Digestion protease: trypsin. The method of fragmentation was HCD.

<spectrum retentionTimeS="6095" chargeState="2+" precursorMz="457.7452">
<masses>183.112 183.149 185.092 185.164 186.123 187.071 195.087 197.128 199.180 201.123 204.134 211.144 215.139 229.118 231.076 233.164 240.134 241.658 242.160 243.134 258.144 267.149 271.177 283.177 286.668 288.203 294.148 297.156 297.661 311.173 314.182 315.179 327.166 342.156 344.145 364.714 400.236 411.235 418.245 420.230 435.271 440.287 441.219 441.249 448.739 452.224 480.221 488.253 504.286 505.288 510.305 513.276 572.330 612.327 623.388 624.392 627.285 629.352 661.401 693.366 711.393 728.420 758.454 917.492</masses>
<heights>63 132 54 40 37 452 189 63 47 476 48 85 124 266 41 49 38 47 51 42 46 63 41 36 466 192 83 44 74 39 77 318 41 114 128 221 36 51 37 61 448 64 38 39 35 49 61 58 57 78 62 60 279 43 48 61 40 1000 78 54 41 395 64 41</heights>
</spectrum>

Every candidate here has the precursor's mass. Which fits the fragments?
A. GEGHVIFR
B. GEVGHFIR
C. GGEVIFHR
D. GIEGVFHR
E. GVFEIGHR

B
Matched ions (b and y): 6 for A, 11 for B, 2 for C, 0 for D and 0 for E.

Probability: 0.99
Annotation:
288.203 → y2
435.271 → y3
572.330 → y4
286.668 → y4++
629.352 → y5
315.179 → y5++
728.420 → y6
364.714 → y6++
187.071 → b2
480.221 → b5
627.285 → b6
271.177 → y2-NH3
418.245 → y3-NH3
612.327 → y5-NH3
711.393 → y6-NH3
420.230 → y7-H2O++
258.144 → a3
452.224 → a5
448.739 → p-H2O++
195.087 → int. GH
201.123 → int. EV-CO
229.118 → int. EV
342.156 → int. GHF